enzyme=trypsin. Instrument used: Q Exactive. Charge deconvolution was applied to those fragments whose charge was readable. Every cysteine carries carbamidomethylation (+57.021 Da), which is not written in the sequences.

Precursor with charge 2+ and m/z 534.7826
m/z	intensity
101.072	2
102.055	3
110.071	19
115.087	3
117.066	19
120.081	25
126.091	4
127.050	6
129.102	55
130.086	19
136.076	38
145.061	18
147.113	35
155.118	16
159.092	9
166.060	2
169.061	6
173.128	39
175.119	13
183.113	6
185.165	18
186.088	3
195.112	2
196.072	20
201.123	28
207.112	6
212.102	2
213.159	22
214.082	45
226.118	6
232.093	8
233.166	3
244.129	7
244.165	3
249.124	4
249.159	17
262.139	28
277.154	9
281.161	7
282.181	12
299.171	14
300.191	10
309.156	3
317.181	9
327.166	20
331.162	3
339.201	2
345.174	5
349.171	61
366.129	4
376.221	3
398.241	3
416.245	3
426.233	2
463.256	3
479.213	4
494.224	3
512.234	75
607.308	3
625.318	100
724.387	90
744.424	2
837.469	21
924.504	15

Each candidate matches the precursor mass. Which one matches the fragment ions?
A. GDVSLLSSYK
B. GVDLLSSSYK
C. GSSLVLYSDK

Pick C, GSSLVLYSDK.

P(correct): 0.99
Peak annotations: a2 (117.066), b2-H2O (127.050), y1-H2O (129.102), y1-NH3 (130.086), Y immonium (136.076), b2 (145.061), y1 (147.113), int. SL-CO (173.128), int. SL-H2O (183.113), int. LV-CO (185.165), int. SL (201.123), int. LV (213.159), b3-H2O (214.082), b3 (232.093), y2-H2O (244.129), int. LY-CO (249.159), y2 (262.139), int. LY (277.154), int. SLV-H2O (282.181), int. SLV (300.191), a4 (317.181), b4-H2O (327.166), y3-H2O (331.162), b4 (345.174), y3 (349.171), int. YSD (366.129), int. VLY (376.221), b5-H2O (426.233), int. VLYS (463.256), int. LYSD (479.213), y4-H2O (494.224), y4 (512.234), y5-H2O (607.308), y5 (625.318), y6 (724.387), y7 (837.469), y8 (924.504)